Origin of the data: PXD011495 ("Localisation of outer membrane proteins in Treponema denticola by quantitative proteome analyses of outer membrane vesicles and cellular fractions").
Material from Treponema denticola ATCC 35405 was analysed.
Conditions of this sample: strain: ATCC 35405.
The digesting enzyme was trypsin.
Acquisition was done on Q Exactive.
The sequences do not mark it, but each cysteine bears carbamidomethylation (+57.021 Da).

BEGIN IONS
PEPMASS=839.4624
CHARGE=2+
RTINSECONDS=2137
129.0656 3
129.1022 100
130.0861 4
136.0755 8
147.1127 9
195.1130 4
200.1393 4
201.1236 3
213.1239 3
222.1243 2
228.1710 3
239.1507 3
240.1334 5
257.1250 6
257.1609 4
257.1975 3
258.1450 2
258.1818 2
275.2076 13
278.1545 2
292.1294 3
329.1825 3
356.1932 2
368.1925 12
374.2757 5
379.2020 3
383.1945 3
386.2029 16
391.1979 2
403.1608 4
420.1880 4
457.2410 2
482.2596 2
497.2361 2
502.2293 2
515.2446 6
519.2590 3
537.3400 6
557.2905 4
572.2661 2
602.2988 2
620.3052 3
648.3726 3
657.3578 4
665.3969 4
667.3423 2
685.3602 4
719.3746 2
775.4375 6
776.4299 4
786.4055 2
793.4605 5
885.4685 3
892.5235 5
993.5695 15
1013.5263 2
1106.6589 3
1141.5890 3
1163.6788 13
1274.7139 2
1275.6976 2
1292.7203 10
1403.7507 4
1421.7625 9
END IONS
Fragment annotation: 129.07 (b2) | 129.10 (y1-H2O) | 130.09 (y1-NH3) | 136.08 (immonium Y) | 147.11 (y1) | 200.14 (internal AK) | 201.12 (internal TV) | 228.17 (internal VK) | 239.15 (b3-H2O) | 240.13 (b3-NH3) | 257.13 (internal QQ) | 257.16 (b3) | 257.20 (y2-H2O) | 258.15 (internal KE) | 258.18 (y2-NH3) | 275.21 (y2) | 292.13 (internal QY) | 329.18 (internal AKE) | 356.19 (internal VQQ) | 368.19 (b4-H2O) | 374.28 (y3) | 386.20 (b4) | 391.20 (internal QYV) | 420.19 (internal QQY) | 457.24 (internal TVQQ) | 497.24 (b5-H2O) | 515.24 (b5) | 519.26 (internal VQQY) | 537.34 (y4) | 572.27 (b6) | 648.37 (y5-NH3) | 665.40 (y5) | 667.34 (b7-H2O) | 775.44 (y13²⁺) | 776.43 (y6-NH3) | 786.41 (b8) | 793.46 (y6) | 885.47 (b9) | 892.52 (y7) | 993.57 (y8) | 1013.53 (b10) | 1106.66 (y9) | 1141.59 (b11) | 1163.68 (y10) | 1274.71 (y11-H2O) | 1275.70 (y11-NH3) | 1292.72 (y11) | 1403.75 (y12-H2O) | 1421.76 (y12)
Possible sequences:
1) GAKEEGITVQQYVKK 0.99
Modified residues: none | Chemical formula: C74H124N20O24 | Explained intensity: 89% | Cleavages seen: 13 of 14 | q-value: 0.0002 | Source protein: Peptide ABC transporter, peptide-binding protein OppA (oppA, Q73NT1) | Taxon: Treponema denticola